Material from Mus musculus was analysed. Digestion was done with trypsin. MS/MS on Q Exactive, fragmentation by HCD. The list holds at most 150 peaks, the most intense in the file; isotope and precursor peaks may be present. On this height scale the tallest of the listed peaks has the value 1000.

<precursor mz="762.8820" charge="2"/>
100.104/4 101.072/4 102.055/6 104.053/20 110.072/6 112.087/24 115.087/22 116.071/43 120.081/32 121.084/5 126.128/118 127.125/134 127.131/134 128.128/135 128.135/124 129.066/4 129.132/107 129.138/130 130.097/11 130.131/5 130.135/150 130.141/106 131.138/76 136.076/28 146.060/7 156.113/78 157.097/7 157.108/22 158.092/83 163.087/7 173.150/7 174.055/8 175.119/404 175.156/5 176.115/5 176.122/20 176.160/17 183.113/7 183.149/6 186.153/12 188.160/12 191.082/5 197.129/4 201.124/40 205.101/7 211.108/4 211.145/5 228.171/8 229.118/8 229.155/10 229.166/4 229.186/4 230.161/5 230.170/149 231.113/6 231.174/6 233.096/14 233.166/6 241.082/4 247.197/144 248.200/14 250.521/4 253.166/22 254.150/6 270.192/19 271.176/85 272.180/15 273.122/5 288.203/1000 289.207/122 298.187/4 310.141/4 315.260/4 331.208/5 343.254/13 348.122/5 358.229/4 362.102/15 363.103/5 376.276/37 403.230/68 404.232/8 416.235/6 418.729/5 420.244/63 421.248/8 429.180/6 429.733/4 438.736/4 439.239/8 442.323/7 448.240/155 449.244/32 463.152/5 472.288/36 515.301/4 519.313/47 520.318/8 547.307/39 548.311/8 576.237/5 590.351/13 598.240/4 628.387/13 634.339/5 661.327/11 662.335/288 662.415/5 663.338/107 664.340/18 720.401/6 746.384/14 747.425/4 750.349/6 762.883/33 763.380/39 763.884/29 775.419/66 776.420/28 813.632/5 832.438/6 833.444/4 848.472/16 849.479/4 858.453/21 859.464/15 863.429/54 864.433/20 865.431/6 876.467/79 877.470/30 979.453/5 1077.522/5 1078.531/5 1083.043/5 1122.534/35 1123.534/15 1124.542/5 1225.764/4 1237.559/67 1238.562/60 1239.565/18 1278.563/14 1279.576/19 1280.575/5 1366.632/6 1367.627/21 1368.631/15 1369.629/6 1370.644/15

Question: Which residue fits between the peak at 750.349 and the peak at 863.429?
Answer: For a gap of 113.080, the match is leucine or isoleucine (L/I), with residue mass 113.084.

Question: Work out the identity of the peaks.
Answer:
175.119,y1 +R
288.203,y2 +I
403.230,y3 +D
750.349,y6 +TMD
863.429,y7 +L
1077.522,y9 +VD
448.240,b1 +[TMT6plex]-W[Dioxidation]
547.307,b2 +V
662.335,b3 +D
775.419,b4 +L
876.467,b5 +T
1122.534,b7 +MD
1237.559,b8 +D
157.108,y1-H2O
158.092,y1-NH3
270.192,y2-H2O
271.176,y2-NH3
858.453,b5-H2O
420.244,a1
519.313,a2
634.339,a3
747.425,a4
848.472,a5
762.883,prec²⁺
201.124,internal DL-CO
205.101,internal TM-CO
229.118,internal DL
233.096,internal TM
348.122,internal TMD
362.102,internal MDD
463.152,internal TMDD
104.053,immonium M
112.087,immonium R-NH3
230.170,cleaved tag
126.128,reporter
127.125,reporter
127.131,reporter
128.128,reporter
128.135,reporter
129.132,reporter
129.138,reporter
130.131,reporter
130.135,reporter
130.141,reporter
131.138,reporter
176.122,y1+i
231.174,cleaved tag+i
272.180,y2-NH3+i
289.207,y2+i
363.103,internal MDD+i
404.232,y3+i
421.248,a1+i
449.244,b1+i
520.318,a2+i
548.311,b2+i
663.338,b3+i
664.340,b3+2i
763.380,prec²⁺+i
763.884,prec²⁺+2i
776.420,b4+i
849.479,a5+i
859.464,b5-H2O+i
864.433,y7+i
865.431,y7+2i
877.470,b5+i
1078.531,y9+i
1123.534,b7+i
1124.542,b7+2i
1238.562,b8+i
1239.565,b8+2i

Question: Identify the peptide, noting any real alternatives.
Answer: [TMT6plex]-W[Dioxidation]VDLTMDDIR 90%